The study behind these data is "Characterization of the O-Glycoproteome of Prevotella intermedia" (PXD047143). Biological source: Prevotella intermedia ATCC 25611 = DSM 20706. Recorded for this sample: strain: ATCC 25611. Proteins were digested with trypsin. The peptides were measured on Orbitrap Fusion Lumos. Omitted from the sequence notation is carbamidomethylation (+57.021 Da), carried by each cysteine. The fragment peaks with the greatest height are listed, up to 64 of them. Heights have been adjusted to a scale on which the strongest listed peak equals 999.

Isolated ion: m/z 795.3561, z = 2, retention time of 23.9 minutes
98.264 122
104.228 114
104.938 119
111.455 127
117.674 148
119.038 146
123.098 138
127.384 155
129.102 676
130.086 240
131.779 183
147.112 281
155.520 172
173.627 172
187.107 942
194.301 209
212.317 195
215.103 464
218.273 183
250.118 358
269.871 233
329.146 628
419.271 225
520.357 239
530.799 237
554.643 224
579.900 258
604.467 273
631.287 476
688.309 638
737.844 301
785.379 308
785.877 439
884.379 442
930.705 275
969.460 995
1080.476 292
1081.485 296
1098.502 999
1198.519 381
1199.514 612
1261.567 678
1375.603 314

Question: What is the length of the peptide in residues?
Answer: 13 residues.

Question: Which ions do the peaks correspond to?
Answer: 147.112 y1, 969.460 y8, 1098.502 y9, 1261.567 y10, 631.287 y10++, 1375.603 y11, 688.309 y11++, 737.844 y12++, 215.103 b2, 329.146 b3, 129.102 y1-H2O, 130.086 y1-NH3, 1081.485 y9-NH3, 187.107 a2

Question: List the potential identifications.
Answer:
  DVNYESESRYAEK: almost certain

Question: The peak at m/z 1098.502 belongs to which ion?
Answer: The peak at m/z 1098.502 is y9: the last 9 residues (ESESRYAEK), charge 1+.

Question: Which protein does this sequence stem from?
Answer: Hemin receptor (CTM46_07250, A0A2D3LKX1), residues 246 to 258; number of other genes with the same peptide: 8.

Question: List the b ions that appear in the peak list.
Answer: b2 and b3.